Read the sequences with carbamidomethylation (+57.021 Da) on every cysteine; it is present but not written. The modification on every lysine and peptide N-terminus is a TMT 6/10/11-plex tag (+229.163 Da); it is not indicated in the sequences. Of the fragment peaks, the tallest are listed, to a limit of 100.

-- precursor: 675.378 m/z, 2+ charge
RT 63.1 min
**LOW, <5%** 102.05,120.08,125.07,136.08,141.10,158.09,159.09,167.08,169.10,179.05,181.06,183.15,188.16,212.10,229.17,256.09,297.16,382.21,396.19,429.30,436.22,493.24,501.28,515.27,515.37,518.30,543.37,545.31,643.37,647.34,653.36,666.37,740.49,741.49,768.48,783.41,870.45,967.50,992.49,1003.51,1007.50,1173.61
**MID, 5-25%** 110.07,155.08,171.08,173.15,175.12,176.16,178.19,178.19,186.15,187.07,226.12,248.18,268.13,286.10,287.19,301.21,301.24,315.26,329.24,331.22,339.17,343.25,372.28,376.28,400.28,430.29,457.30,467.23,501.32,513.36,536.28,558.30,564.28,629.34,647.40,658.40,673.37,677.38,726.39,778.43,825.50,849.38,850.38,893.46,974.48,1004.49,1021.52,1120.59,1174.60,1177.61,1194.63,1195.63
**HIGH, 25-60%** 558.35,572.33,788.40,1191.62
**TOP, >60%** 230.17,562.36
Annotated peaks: y1+ +K (376.28), y2+ +W (562.36), y3+ +D (677.38), y4+ +T (778.43), y5+ +D (893.46), y6+ +Q (1021.52), b1+ +V (329.24), b2+ +Q (457.30), b3+ +D (572.33), b4+ +T (673.37), b5+ +D (788.40), b6+ +W (974.48), y6-H2O+ (1003.51), y6-NH3+ (1004.49), a1+ (301.24), a2+ (429.30), p-H2O++ (666.37), imm(W) (159.09), tag ion (230.17)
Peptide call: VQDTDWK (high, 99%)
Modifications: only the fixed ones; Monoisotopic mass: 1348.7393 Da; Matched intensity: 43%; Backbone bonds with an ion: 6 of 6; Order not fixed by the main ion series: none

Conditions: The sample originates from Homo sapiens. Proteolysis: trypsin. Spectra were recorded on Q Exactive using HCD fragmentation.